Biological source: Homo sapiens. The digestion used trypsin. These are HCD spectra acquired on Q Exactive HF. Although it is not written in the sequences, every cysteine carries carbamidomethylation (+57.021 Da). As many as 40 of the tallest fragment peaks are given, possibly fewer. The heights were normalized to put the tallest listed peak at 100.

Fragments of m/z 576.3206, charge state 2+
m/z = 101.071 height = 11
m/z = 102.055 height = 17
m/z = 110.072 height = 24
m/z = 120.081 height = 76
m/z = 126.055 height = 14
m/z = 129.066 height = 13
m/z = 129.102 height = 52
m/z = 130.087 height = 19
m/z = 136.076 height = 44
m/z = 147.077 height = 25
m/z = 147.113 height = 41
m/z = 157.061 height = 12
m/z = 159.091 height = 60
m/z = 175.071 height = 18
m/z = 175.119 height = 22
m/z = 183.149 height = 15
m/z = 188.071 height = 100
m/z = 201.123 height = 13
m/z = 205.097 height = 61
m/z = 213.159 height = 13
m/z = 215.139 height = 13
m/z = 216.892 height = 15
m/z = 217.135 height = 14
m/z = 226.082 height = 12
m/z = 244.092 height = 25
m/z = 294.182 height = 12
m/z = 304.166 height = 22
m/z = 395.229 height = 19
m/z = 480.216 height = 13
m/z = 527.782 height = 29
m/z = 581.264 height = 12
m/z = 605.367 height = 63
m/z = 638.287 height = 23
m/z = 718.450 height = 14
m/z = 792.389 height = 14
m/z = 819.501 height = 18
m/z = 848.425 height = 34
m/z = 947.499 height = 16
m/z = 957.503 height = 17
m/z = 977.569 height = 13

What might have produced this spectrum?
  SSSATLPITFK [very strong]

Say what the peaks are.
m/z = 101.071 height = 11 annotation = n/a
m/z = 102.055 height = 17 annotation = n/a
m/z = 110.072 height = 24 annotation = n/a
m/z = 120.081 height = 76 annotation = Imm-F
m/z = 126.055 height = 14 annotation = n/a
m/z = 129.066 height = 13 annotation = n/a
m/z = 129.102 height = 52 annotation = y1-H2O
m/z = 130.087 height = 19 annotation = y1-NH3
m/z = 136.076 height = 44 annotation = n/a
m/z = 147.077 height = 25 annotation = a2
m/z = 147.113 height = 41 annotation = y1
m/z = 157.061 height = 12 annotation = b2-H2O
m/z = 159.091 height = 60 annotation = n/a
m/z = 175.071 height = 18 annotation = b2
m/z = 175.119 height = 22 annotation = n/a
m/z = 183.149 height = 15 annotation = n/a
m/z = 188.071 height = 100 annotation = n/a
m/z = 201.123 height = 13 annotation = n/a
m/z = 205.097 height = 61 annotation = n/a
m/z = 213.159 height = 13 annotation = n/a
m/z = 215.139 height = 13 annotation = n/a
m/z = 216.892 height = 15 annotation = n/a
m/z = 217.135 height = 14 annotation = n/a
m/z = 226.082 height = 12 annotation = n/a
m/z = 244.092 height = 25 annotation = b3-H2O
m/z = 294.182 height = 12 annotation = y2
m/z = 304.166 height = 22 annotation = n/a
m/z = 395.229 height = 19 annotation = y3
m/z = 480.216 height = 13 annotation = n/a
m/z = 527.782 height = 29 annotation = n/a
m/z = 581.264 height = 12 annotation = n/a
m/z = 605.367 height = 63 annotation = y5
m/z = 638.287 height = 23 annotation = n/a
m/z = 718.450 height = 14 annotation = y6
m/z = 792.389 height = 14 annotation = n/a
m/z = 819.501 height = 18 annotation = y7
m/z = 848.425 height = 34 annotation = n/a
m/z = 947.499 height = 16 annotation = n/a
m/z = 957.503 height = 17 annotation = n/a
m/z = 977.569 height = 13 annotation = y9